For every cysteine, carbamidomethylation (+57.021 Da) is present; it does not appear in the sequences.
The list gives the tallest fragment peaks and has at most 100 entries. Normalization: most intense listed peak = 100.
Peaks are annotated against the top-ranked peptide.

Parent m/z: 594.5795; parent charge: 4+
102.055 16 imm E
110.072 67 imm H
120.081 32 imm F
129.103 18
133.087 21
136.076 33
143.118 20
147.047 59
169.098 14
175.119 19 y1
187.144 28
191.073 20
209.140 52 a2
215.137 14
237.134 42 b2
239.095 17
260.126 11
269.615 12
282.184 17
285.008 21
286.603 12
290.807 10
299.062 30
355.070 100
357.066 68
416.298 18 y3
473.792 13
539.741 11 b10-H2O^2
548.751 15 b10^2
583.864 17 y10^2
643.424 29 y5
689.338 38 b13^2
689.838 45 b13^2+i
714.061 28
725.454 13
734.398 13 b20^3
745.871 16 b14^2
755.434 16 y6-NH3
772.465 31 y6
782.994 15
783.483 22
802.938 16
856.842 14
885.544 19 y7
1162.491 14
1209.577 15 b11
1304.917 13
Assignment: HVFWGSGSHTLPALLENLKLR (90%)
Mass error: -0.9 ppm
Explained intensity: 43%
Backbone bonds with an ion: 9 of 20
Neutral mass: 2374.289 Da
Residues whose order the peaks leave open: H1-V2, F3-T10, P12-A13, N17-L18, K19-L20

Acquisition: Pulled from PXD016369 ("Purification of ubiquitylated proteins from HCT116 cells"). The sample was obtained from Homo sapiens. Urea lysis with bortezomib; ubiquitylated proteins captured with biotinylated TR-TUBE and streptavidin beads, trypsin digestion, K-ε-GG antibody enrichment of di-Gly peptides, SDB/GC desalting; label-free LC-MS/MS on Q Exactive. Experimental condition: strain: HCT116; material: cells; health: colon carcinoma; treatment: untreated; dose: 0 M; time: 0 min; extract: di-Gly peptide enrichment of TUBE-captured ubiquitylated proteins. Cleavage enzyme: trypsin. For these measurements the instrument was Q Exactive.